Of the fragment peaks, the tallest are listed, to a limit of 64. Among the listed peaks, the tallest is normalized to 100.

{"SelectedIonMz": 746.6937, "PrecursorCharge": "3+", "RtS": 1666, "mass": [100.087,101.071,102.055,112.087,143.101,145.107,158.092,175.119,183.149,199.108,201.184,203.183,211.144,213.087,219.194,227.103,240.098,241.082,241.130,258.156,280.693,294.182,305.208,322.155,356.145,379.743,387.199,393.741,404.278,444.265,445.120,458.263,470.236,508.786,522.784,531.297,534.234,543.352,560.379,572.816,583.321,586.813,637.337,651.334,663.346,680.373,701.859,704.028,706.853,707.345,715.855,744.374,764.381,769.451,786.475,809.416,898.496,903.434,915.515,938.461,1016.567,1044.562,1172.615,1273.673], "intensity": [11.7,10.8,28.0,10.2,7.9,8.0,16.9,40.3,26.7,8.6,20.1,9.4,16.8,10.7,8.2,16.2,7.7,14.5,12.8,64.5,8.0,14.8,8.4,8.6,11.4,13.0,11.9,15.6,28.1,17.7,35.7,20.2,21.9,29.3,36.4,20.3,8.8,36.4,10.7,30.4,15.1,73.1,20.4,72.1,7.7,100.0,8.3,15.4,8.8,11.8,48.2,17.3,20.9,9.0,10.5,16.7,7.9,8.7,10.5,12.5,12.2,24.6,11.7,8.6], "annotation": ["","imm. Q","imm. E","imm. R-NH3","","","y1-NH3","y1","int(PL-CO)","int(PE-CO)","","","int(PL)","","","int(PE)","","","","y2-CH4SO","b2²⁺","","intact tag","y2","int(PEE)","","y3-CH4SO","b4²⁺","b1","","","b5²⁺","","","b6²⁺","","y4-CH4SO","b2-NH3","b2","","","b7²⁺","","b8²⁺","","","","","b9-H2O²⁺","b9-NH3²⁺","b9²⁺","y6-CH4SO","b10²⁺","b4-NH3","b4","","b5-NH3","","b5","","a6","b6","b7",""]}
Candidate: [+304.2054]-VRPEEEQEEPLM[+15.9949]EM[+15.9949]R (confident, 99%)
Mass error: -0.8 ppm
Cleavages seen: 11 of 14
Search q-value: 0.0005

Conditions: Sample species: Rattus rattus. Sample details: material: INS-1E insulinoma cells; strain: INS-1E. Proteins were subjected to digestion with trypsin. Instrument used: LTQ Orbitrap Velos. Fragmentation used: HCD.